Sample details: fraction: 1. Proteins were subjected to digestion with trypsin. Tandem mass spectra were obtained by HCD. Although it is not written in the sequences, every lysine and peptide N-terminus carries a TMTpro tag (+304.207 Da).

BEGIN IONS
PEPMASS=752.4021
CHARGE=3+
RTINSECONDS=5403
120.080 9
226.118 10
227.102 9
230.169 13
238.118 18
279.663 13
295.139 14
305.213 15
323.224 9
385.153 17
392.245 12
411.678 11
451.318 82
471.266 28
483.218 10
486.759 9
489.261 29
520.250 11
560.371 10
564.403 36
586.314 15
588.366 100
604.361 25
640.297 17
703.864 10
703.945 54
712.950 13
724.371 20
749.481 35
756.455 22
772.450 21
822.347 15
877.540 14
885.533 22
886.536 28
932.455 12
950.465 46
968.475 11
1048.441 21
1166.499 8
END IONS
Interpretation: DS[+79.9663]PPPSSNIVQGQIK (prob. 0.95)
Explained intensity: 29% | Neutral mass: 2254.184 Da | Stretches of unproven order: D1-N8, I9-V10, G12-Q13
Peak identities: 451.318 y1, 564.403 y2, 749.481 y4, 489.261 b2-H3PO4, 586.314 b3-H3PO4, 305.213 tag ion, 877.540 y5, 392.245 a1, 483.218 internal PPSSN, 1166.499 b8